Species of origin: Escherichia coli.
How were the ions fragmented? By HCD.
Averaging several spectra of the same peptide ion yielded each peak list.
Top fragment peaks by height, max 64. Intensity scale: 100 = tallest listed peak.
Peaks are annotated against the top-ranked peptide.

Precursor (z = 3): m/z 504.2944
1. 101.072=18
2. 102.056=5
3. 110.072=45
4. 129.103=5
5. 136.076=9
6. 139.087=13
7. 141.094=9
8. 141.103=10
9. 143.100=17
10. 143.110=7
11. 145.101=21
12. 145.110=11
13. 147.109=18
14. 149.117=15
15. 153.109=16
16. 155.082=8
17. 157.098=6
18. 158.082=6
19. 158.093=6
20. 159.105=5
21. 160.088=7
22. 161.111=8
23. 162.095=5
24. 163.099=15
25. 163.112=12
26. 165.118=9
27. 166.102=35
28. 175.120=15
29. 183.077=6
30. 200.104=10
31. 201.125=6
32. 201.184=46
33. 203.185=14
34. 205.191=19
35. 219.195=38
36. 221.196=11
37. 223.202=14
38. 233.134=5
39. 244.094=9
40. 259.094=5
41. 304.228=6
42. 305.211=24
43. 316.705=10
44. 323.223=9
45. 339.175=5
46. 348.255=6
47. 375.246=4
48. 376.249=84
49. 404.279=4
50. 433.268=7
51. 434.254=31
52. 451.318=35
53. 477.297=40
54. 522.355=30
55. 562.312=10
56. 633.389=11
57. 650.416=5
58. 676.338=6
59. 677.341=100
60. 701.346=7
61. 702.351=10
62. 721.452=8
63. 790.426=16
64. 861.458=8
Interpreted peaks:
mz,ion
451.318,y1
522.355,y2
650.416,y3
721.452,y4
434.254,b1
562.312,b2
677.341,b3
790.426,b4
861.458,b5
633.389,y3-NH3
101.072,immonium Q
102.056,immonium E
305.211,tag ion
Call: [iTRAQ8plex]-EQDIAQAK[iTRAQ8plex] 0.99
Modified residues: an iTRAQ 8-plex tag on the N-terminus and an iTRAQ 8-plex tag on K8 | Chemical formula: C51[13C]14H111N17[15N]2O21 | Share of listed intensity explained: 30% | From protein: UPF0194 membrane protein YbhG (ybhG, P75777) | Residues: 178-185 | Order not shown by the fragments: none